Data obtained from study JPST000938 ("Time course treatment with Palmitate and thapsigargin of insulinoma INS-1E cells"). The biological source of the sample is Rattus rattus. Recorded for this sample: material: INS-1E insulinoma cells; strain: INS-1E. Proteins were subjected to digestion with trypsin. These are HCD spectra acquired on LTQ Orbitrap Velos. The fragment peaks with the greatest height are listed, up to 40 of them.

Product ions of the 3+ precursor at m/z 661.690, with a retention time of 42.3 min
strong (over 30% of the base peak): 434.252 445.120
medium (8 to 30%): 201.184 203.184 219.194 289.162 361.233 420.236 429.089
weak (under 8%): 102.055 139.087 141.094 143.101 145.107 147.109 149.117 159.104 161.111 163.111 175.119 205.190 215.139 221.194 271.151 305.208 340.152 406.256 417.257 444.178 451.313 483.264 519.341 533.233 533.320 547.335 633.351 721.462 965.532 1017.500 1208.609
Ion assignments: y1 +K[iTRAQ8plex] (451.313), y3 +NR (721.462), y3²⁺ (361.233), y5 +ED (965.532), y5²⁺ (483.264), y8 +AGD (1208.609), b1 +[iTRAQ8plex]-E (434.252), b2 +L (547.335), a1 (406.256), a2 (519.341), E immonium (102.055), tag ion (305.208)
Interpretation: [iTRAQ8plex]-ELDIAGDEDNRK[iTRAQ8plex], probability 0.99
PTMs: an iTRAQ 8-plex tag on the N-terminus and an iTRAQ 8-plex tag on K12
Chemical formula: C69[13C]14H139N23[15N]2O30
Calculated monoisotopic mass: 1982.0530 Da
Bonds covered: 6 of 11
Protein: SH3 domain binding glutamate-rich protein (Sh3bgr, D4AAC3)
Measured neutral mass: 1982.048 Da